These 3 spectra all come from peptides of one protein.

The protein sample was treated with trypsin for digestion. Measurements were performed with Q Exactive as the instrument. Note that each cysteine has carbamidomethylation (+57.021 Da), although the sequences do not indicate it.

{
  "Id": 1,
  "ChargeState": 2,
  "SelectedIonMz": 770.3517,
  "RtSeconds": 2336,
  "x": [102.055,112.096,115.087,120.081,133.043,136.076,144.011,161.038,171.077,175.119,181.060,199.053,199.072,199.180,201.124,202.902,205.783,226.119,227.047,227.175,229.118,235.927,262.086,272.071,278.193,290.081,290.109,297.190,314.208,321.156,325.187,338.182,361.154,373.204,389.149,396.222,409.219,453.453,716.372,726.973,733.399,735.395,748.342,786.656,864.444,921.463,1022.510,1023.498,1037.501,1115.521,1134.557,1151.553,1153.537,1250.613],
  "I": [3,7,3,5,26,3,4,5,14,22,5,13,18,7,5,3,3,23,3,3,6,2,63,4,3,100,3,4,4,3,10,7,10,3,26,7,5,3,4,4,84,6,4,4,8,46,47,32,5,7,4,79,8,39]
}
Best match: CEVETGMPQVAYR
Confidence in the match: almost certain, 99%
Other candidates: none found
Fragment assignments: [(290.081, "b2"), (733.399, "y6"), (1151.553, "y10"), (262.086, "a2"), (1022.510, "y9"), (921.463, "y8"), (1250.613, "y11"), (133.043, "a1"), (389.149, "b3"), (226.119, "internal PQ"), (175.119, "y1"), (325.187, "internal PQV"), (361.154, "a3"), (864.444, "y7"), (396.222, "internal PQVA"), (338.182, "y2"), (229.118, "internal EV"), (201.124, "internal EV-28"), (409.219, "y3"), (716.372, "y6-17"), (272.071, "b2-18"), (321.156, "y2-17"), (136.076, "imm(Y)"), (102.055, "imm(E)")]

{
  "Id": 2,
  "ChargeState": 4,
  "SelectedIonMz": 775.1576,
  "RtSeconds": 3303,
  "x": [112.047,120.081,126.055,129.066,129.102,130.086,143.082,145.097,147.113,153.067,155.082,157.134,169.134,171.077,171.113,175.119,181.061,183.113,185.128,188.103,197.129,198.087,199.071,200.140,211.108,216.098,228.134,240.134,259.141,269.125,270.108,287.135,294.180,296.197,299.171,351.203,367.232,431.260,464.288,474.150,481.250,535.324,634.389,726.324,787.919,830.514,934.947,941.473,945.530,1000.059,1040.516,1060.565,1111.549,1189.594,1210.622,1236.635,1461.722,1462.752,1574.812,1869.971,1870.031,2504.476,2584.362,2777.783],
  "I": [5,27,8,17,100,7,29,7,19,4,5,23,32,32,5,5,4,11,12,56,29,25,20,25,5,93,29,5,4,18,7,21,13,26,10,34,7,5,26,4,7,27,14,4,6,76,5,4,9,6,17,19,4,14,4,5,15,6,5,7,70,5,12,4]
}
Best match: NTALNLDDNEKPVVLGSKEDDPVVALGFK
Confidence in the match: almost certain, 99%
Other candidates: none found
Fragment assignments: [(129.102, "y1-18"), (216.098, "b2"), (830.514, "y8"), (1870.031, "y18"), (188.103, "a2"), (351.203, "y3"), (169.134, "internal PV-28"), (228.134, "internal LN"), (197.129, "internal PV"), (535.324, "y5"), (120.081, "imm(F)"), (296.197, "internal PVV"), (464.288, "y4"), (198.087, "b2-18"), (200.140, "internal LN-28"), (157.134, "internal AL-28"), (287.135, "b3"), (199.071, "b2-17"), (1060.565, "y10"), (147.113, "y1"), (269.125, "b3-18"), (1189.594, "y11"), (634.389, "y6"), (294.180, "y2"), (2584.362, "y24"), (185.128, "internal AL"), (299.171, "internal ALN"), (945.530, "y9"), (367.232, "y7^2"), (130.086, "y1-17"), (270.108, "b3-17"), (787.919, "y15^2"), (171.113, "internal LG"), (1574.812, "y15"), (259.141, "a3"), (474.150, "internal DDNE")]

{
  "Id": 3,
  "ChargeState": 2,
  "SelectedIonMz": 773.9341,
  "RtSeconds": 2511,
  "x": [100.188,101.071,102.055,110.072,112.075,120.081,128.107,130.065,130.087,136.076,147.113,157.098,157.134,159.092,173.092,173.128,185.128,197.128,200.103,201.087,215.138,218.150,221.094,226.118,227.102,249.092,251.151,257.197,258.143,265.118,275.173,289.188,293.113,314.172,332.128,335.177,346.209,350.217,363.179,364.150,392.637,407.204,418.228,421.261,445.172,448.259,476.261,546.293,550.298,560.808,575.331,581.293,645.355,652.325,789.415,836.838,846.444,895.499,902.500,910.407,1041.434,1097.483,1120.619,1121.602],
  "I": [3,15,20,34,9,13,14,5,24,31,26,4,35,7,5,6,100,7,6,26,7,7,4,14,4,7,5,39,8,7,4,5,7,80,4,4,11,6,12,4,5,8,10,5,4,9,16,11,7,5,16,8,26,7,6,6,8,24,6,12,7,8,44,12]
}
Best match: LAEIPQHLVAEAQK
Confidence in the match: almost certain, 99%
Other candidates: none found
Fragment assignments: [(185.128, "b2"), (314.172, "b3"), (1120.619, "y10"), (157.134, "a2"), (110.072, "imm(H)"), (201.087, "internal AE"), (645.355, "y6"), (147.113, "y1"), (130.087, "y1-17"), (895.499, "y8"), (102.055, "imm(E)"), (476.261, "internal IPQH"), (575.331, "internal PQHLV"), (101.071, "imm(Q)"), (226.118, "internal PQ"), (363.179, "internal PQH"), (346.209, "y3"), (546.293, "y5"), (448.259, "y8^2"), (258.143, "y2-17"), (350.217, "internal HLV"), (789.415, "b7"), (200.103, "internal AQ"), (902.500, "b8"), (560.808, "y10^2"), (173.092, "internal AE-28"), (251.151, "internal HL"), (275.173, "y2")]

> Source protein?
Elongation factor G (fusA-2, S6A423, Treponema pedis).

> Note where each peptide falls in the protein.
LAEIPQHLVAEAQK (197-210), NTALNLDDNEKPVVLGSKEDDPVVALGFK (286-314), CEVETGMPQVAYR (468-480).

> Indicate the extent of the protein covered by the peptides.
56 of 695 residues; coverage 8%.